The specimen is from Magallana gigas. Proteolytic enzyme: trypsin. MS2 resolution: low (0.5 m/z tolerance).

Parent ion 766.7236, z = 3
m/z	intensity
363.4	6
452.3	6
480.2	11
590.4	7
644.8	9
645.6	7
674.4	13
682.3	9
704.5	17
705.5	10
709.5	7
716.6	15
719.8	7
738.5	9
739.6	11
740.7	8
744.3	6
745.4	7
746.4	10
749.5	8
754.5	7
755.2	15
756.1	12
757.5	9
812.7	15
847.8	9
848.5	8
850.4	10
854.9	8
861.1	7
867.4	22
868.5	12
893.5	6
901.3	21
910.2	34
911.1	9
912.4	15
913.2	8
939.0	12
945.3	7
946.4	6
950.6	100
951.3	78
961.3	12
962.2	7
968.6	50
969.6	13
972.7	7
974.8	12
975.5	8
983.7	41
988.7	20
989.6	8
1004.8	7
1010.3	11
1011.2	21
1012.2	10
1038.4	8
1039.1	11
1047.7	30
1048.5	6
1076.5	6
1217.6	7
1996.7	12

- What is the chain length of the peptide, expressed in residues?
  It contains 21 residues.

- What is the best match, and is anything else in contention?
  GFGAFPALEVLDLTYNNLSEK
ID confidence: 99%

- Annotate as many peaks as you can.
  363.4 -> y3, 452.3 -> a5, 480.2 -> b5, 590.4 -> y5, 704.5 -> y6, 705.5 -> y6 M+1, 716.6 -> b14++, 850.4 -> y7-NH3, 854.9 -> b16++, 867.4 -> y7, 868.5 -> y7 M+1, 901.3 -> y16-H2O++, 910.2 -> y16++, 912.4 -> b17++, 950.6 -> y8-H2O, 968.6 -> y8 or b18++, 974.8 -> y17-H2O++, 983.7 -> y17++, 1010.3 -> y18-H2O++, 1047.7 -> y19++, 1076.5 -> b20++, 1217.6 -> b12

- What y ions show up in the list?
  y3, y5, y6, y7, y16, y17 and y19.

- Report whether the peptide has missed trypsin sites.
  None were missed.